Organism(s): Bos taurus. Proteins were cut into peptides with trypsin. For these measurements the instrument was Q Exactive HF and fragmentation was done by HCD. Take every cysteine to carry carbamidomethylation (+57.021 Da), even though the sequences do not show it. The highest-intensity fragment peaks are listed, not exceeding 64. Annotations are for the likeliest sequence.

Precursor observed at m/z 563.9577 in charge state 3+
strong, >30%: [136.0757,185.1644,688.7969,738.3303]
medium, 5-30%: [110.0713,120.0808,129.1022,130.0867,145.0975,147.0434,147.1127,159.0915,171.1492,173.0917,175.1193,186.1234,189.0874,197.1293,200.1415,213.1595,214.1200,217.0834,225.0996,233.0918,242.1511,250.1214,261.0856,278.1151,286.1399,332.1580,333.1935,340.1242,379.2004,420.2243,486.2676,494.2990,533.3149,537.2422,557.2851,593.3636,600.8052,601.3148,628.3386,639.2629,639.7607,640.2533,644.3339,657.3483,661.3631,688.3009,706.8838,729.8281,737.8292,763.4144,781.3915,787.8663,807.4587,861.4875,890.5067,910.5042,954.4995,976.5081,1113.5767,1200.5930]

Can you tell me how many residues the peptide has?
14 residues.

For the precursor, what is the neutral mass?
It is 1688.851 Da, since (m/z − 1.00728) × 3 gives that value.

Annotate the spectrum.
y1 +K (147.1127) | y2 +W (333.1935) | y3 +S (420.2243) | y4 +I (533.3149) | y5 +Q (661.3631) | y7 +SI (861.4875) | y8 +D (976.5081) | y9 +H (1113.5767) | y9++ (557.2851) | y10 +S (1200.5930) | y10++ (600.8052) | y11++ +L (657.3483) | y12++ +V (706.8838) | b2 +YN (278.1151) | y1-H2O (129.1022) | y1-NH3 (130.0867) | y5-NH3 (644.3339) | b2-NH3 (261.0856) | a2 (250.1214) | int. SHD (340.1242) | H immonium (110.0713) | Y immonium (136.0757) | W immonium (159.0915)

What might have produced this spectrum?
1. YNVLSHDSIQISWK (very high, 99%)

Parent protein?
Collagen alpha-1(XIV) chain (COL14A1, E1BA17), residues 45 to 58.

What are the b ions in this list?
b2.

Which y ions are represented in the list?
y1, y2, y3, y4, y5, y7, y8, y9, y10, y11 and y12.